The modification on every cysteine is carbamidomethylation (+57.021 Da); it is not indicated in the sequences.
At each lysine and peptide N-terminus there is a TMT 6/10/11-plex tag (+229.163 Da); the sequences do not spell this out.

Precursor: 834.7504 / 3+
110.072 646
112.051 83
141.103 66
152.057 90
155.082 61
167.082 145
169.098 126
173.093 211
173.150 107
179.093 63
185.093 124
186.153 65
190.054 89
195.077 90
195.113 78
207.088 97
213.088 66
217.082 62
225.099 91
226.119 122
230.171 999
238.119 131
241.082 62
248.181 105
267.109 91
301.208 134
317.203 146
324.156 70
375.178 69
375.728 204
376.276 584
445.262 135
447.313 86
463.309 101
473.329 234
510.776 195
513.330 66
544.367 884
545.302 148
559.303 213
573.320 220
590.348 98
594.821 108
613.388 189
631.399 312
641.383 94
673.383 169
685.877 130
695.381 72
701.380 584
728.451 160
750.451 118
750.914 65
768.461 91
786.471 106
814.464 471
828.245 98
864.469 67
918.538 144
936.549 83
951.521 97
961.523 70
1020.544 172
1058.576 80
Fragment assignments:
mz,ion
376.276,y(1)
447.313,y(2)
544.367,y(3)
631.399,y(4)
768.461,y(5)
936.549,y(7)
317.203,b(1)
445.262,b(2)
573.320,b(3)
701.380,b(4)
814.464,b(5)
951.521,b(6)
613.388,y(4)-H2O
750.451,y(5)-H2O
375.728,y(5)-H2O++
918.538,y(7)-H2O
1020.544,b(7)-H3PO4
510.776,b(7)-H3PO4++
559.303,b(8)-H3PO4++
594.821,b(9)-H3PO4++
673.383,a(4)
786.471,a(5)
141.103,int PA-CO
167.082,int SP-H2O
169.098,int PA
185.093,int SP
207.088,int HS-H2O
225.099,int HS
110.072,Imm-H
230.171,cleaved tag
Putative peptide: SQQQLHS[+79.9663]PALS[+79.9663]PAHSPAK, 55% or SQQQLHS[+79.9663]PALSPAHS[+79.9663]PAK, 40%
Localization is not certain.
From protein: Protein bassoon (Bsn, O88737)
Position in protein: 235-252
Species: Mus musculus
Measured neutral mass: 2501.229 Da

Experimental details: The sample is from Mus musculus. Conditions of this sample: strain: C57BL/6J; material: pancreatic islets.